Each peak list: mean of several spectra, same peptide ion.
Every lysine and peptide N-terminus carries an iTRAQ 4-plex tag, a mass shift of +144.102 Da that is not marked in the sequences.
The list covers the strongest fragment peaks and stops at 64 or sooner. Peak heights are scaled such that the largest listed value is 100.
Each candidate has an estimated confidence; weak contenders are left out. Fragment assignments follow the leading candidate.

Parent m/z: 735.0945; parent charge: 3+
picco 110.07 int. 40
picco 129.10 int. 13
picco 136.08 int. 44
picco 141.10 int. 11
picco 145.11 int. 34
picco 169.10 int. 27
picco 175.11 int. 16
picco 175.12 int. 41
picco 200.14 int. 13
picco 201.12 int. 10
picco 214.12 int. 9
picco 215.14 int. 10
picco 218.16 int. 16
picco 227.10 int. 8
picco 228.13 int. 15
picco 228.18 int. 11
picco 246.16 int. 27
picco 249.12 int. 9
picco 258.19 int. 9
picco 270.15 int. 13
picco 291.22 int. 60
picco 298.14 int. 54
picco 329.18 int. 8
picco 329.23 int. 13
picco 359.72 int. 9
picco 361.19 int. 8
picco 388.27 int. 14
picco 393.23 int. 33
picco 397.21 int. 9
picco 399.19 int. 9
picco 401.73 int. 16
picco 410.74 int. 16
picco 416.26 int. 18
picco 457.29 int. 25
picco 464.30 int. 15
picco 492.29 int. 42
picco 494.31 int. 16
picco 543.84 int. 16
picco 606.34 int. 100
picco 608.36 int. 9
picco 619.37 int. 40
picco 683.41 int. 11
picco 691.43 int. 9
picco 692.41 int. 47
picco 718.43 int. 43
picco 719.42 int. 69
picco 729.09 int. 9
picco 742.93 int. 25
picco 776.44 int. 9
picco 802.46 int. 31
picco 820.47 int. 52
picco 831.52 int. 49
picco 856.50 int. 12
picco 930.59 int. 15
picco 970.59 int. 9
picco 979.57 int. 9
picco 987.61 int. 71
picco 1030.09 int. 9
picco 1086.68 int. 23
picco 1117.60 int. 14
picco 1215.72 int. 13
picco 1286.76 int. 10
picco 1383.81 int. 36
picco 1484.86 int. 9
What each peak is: {"int. PA-CO": 141.10, "whole tag": 145.11, "int. PA": 169.10, "y_1": 175.12, "int. NI-CO": 200.14, "int. VN": 214.12, "int. IT": 215.14, "a_1": 218.16, "int. NI": 228.13, "b_1": 246.16, "int. TPA": 270.15, "int. PAE": 298.14, "int. NIT": 329.18, "y_5 2+": 359.72, "int. FVN": 361.19, "b_2": 393.23, "int. PAEV": 397.21, "int. TPAE": 399.19, "y_6 2+": 416.26, "a_3": 464.30, "b_3": 492.29, "y_8 2+": 494.31, "y_9 2+": 543.84, "b_4": 606.34, "y_10 2+": 608.36, "y_4": 619.37, "y_12-H2O 2+": 683.41, "a_5": 691.43, "y_12 2+": 692.41, "y_5": 718.43, "b_5": 719.42, "parent-H2O 3+": 729.09, "y_13 2+": 742.93, "b_6-H2O": 802.46, "b_6": 820.47, "y_6": 831.52, "y_15 2+": 856.50, "y_7": 930.59, "y_17 2+": 979.57, "y_8": 987.61, "y_9": 1086.68, "b_9": 1117.60, "y_10": 1215.72, "y_11": 1286.76, "y_12": 1383.81, "y_13": 1484.86}
Proposed peptide: TFVNITPAEVGVLVGKDR (prob. 99%)
Modified residues: only the fixed ones; Elemental formula: C94[13C]6H167N25[15N]2O28; Theoretical neutral mass: 2202.2616 Da; Share of listed intensity explained: 78%; Cleavages seen: 15 of 17

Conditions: Organism of origin: Plasmodium falciparum. Tandem mass spectra were obtained by HCD.